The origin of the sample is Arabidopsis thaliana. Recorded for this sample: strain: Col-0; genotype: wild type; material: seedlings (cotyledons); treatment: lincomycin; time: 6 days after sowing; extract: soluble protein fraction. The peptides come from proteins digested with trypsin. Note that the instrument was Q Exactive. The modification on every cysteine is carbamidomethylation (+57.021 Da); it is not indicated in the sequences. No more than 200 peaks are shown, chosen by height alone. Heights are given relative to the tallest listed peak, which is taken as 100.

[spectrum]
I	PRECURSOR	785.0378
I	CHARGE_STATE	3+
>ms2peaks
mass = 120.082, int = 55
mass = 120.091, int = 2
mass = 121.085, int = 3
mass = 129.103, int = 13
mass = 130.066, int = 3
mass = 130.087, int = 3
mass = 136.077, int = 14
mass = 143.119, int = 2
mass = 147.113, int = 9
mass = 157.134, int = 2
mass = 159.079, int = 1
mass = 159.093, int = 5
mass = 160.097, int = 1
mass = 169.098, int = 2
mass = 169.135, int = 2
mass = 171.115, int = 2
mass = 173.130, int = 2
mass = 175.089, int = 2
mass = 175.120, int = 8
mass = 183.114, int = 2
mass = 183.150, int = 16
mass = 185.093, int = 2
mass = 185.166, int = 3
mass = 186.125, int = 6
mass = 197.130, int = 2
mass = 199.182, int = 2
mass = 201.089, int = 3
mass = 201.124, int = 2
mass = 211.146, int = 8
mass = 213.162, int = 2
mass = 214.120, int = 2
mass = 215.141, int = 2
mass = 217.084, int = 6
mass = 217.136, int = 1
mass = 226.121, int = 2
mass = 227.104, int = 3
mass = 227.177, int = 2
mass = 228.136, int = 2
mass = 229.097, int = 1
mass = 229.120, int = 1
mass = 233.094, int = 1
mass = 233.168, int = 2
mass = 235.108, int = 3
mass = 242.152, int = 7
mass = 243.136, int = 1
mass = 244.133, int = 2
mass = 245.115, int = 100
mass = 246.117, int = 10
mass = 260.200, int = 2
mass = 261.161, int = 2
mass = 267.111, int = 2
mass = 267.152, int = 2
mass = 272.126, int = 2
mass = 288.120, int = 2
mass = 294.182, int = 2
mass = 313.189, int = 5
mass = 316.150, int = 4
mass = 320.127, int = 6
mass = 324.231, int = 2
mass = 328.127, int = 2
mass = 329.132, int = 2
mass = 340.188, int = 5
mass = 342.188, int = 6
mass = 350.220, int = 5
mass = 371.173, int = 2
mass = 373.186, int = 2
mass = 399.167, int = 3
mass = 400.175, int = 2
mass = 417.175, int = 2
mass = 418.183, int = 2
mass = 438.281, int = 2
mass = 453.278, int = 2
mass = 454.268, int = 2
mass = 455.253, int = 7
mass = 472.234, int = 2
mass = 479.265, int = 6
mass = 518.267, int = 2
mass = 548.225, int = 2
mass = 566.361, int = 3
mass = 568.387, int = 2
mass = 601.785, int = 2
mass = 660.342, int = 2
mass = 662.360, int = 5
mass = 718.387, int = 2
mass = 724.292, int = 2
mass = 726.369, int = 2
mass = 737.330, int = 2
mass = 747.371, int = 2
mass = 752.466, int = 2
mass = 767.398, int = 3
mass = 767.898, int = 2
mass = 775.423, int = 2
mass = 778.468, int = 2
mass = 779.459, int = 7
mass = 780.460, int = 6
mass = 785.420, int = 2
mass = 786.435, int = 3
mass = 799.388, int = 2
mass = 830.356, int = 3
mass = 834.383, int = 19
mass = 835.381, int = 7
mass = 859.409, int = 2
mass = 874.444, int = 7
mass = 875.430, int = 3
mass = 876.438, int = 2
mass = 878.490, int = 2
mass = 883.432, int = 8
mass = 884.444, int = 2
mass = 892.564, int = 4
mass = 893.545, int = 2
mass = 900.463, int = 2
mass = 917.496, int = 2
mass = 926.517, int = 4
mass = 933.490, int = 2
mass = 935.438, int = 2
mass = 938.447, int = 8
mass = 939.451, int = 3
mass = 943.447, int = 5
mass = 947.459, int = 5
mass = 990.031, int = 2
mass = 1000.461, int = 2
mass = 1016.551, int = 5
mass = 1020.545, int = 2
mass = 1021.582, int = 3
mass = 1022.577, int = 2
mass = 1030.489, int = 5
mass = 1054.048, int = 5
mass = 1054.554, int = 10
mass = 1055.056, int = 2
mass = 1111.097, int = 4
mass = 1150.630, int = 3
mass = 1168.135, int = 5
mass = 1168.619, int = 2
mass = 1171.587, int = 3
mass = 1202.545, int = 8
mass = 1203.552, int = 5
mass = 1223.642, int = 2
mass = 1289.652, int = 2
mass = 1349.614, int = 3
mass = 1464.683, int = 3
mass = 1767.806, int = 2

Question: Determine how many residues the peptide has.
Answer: A total of 21 residues.

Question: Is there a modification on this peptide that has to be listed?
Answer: None to report.

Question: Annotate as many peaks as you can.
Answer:
y2: 245.115
y4: 455.253
b2: 213.162
b3: 350.220
b4: 479.265
b8: 883.432
b9: 1030.489
b11: 1202.545
b11++: 601.785
b12: 1349.614
b16: 1767.806
y2-H2O: 227.104
y3-H2O: 340.188
a2: 185.166
internal-PL-CO: 183.150
internal-PS: 185.093
internal-PL: 211.146
internal-HE: 267.111
internal-DGV: 272.126
internal-FGD: 320.127
internal-MPL: 342.188
imm F: 120.082
imm Y: 136.077
imm F 13C: 121.085
y2 13C: 246.117
b11 13C: 1203.552

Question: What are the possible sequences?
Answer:
1. LVHEPSGYFGDFFDGVMPLPE (confidence 99%)

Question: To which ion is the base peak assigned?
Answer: m/z: 245.115 | Ion: y2 | Description: the last 2 residues (PE), charge 1+